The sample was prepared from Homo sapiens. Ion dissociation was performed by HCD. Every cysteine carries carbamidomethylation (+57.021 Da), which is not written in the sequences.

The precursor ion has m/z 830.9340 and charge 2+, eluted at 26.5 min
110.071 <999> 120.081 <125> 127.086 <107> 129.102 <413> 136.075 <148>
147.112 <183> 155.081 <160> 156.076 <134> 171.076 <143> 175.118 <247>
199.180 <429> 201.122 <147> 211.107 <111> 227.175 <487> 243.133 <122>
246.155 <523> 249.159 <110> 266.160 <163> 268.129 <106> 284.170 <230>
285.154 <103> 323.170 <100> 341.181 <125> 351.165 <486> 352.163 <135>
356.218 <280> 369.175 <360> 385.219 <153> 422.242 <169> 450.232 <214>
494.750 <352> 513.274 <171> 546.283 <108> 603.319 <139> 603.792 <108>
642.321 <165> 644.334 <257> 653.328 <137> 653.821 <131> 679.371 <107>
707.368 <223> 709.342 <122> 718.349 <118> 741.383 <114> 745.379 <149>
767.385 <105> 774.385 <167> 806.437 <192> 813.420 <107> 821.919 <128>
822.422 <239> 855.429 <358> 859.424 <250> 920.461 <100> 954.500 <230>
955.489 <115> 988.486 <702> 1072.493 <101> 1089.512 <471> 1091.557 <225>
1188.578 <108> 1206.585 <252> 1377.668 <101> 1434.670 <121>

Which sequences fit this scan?
ILEVN[Deamidated]HVNVEGATHK
Probability correct: 0.99

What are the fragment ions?
110.071 → H immonium
129.102 → y1-H2O
147.112 → y1
199.180 → a2
227.175 → b2
243.133 → LE internal
266.160 → y2-H2O
284.170 → y2
352.163 → VN[Deamidated]H internal
356.218 → b3
385.219 → y3
513.274 → y5
546.283 → y10 2+
603.319 → b11 2+
603.792 → y11 2+
642.321 → y6
644.334 → y12-H2O 2+
653.328 → y12 2+
679.371 → a6
707.368 → b6
709.342 → y13-NH3 2+
741.383 → y7
774.385 → y14 2+
806.437 → b7
821.919 → parent-H2O 2+
822.422 → parent-NH3 2+
855.429 → y8
954.500 → y9
1091.557 → y10
1188.578 → b11-NH3
1206.585 → y11
1434.670 → y13

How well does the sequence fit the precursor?
Using the theoretical m/z of 830.9363, one obtains an error of -2.8 ppm.

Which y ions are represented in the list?
y1, y2, y3, y5, y6, y7, y8, y9, y10, y11, y12, y13 and y14.

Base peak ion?
m/z 110.071: H immonium, the immonium ion of histidine.